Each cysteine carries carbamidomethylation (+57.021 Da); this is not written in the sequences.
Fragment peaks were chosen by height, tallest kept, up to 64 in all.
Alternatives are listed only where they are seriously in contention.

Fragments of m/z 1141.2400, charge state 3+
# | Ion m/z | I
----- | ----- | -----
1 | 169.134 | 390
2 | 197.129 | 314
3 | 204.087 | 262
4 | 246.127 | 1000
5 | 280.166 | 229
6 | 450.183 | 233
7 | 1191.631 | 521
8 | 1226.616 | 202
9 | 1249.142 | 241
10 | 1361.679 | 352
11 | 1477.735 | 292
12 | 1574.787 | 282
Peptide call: CLPVTEPEN(deam)GRLISSALELDQEYTFGQVVR
How sure: 40%
Next best: CLPVTEPENGRLISSALELDQEYTFGQ(deam)VVR (confidence 10%)
Observed mass: 3420.698 Da
Annotated peaks, taking the likeliest candidate: a2 = 246.127, internal PV-CO = 169.134, y24++ = 1361.679, internal PV = 197.129, b28++ = 1574.787, y10 = 1226.616

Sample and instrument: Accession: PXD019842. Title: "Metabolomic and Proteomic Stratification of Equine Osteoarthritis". The origin of the sample is Equus caballus. Recorded for this sample: material: synovial fluid; extract: ProteoMiner depleted. Cleavage enzyme: trypsin. Instrument: Q Exactive.